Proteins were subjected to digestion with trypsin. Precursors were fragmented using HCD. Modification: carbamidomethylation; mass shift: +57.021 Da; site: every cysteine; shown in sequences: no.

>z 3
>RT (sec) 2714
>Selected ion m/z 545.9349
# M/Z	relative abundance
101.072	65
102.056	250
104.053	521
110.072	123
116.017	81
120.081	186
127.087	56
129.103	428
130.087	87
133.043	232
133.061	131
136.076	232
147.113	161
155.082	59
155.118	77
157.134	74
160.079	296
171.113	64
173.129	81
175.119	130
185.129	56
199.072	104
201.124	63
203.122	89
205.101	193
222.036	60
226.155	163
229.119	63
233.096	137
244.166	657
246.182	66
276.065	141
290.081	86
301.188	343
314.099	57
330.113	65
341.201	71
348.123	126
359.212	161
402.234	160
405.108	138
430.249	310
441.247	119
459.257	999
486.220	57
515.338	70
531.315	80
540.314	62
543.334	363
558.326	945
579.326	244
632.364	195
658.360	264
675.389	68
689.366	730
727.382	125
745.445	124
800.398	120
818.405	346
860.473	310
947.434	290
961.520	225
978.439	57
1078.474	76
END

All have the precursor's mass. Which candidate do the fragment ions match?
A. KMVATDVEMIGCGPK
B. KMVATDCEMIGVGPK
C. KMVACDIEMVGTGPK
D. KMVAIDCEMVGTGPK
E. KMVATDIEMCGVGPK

KMVAIDCEMVGTGPK, candidate D.

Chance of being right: 0.99
Marked peaks: imm. E at 102.056, imm. M at 104.053, GP-CO internal at 127.087, y1-H2O at 129.103, y1-NH3 at 130.087, imm. C(cam) at 133.043, y1 at 147.113, GP internal at 155.082, AI-CO internal at 157.134, VA internal at 171.113, AI internal at 185.129, ID-CO internal at 201.124, y2-H2O at 226.155, ID internal at 229.119, y2 at 244.166, DC internal at 276.065, CE internal at 290.081, y3 at 301.188, b3-H2O at 341.201, b3 at 359.212, y4 at 402.234, DCE internal at 405.108, b4 at 430.249, y5-H2O at 441.247, y5 at 459.257, a5 at 515.338, y6-H2O at 540.314, b5 at 543.334, y6 at 558.326, b6 at 658.360, y7 at 689.366, y8-H2O at 800.398, precursor++ at 818.405, b8 at 947.434, y9 at 978.439, b9 at 1078.474